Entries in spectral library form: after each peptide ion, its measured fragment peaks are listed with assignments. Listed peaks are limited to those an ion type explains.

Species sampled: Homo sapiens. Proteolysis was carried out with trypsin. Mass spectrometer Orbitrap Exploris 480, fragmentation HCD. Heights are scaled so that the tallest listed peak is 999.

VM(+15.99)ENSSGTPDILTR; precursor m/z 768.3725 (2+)
175.119  232 (y_1)
183.112  157 (b_2-CH4SO)
247.111  604 (b_2)
376.151  165 (b_3)
389.250  180 (y_3)
391.126  97 (M(+15.99)EN internal)
502.335  395 (y_4)
549.237  233 (a_5)
577.231  156 (b_5)
714.415  835 (y_6)
736.372  240 (precursor-CH4SO²⁺)
815.467  173 (y_7)
872.482  596 (y_8)
959.516  720 (y_9)
1046.548  665 (y_10)
1143.557  155 (y_11-NH3)
1160.591  562 (y_11)
1271.634  228 (y_12-H2O)
1272.612  248 (y_12-NH3)
1289.634  999 (y_12)
Chance of being right: 0.99

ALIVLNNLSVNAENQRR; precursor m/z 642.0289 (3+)
157.134  433 (a_2)
175.119  220 (y_1)
185.129  428 (b_2)
185.164  248 (IV-CO internal)
201.123  116 (LS internal)
213.160  169 (IV internal)
228.135  49 (LN internal)
229.092  42 (NN internal)
298.213  240 (b_3)
397.282  54 (b_4)
537.276  119 (y_9²⁺)
573.322  50 (y_4)
593.821  118 (y_10²⁺)
650.839  132 (y_11²⁺)
699.349  99 (y_12-NH3²⁺)
707.860  559 (y_12²⁺)
755.893  138 (y_13-NH3²⁺)
764.403  999 (y_13²⁺)
805.422  170 (y_14-NH3²⁺)
813.938  978 (y_14²⁺)
861.961  37 (y_15-NH3²⁺)
870.478  513 (y_15²⁺)
969.487  46 (y_8-NH3)
1056.521  110 (y_9-NH3)
1073.543  49 (y_9)
Chance of being right: 0.99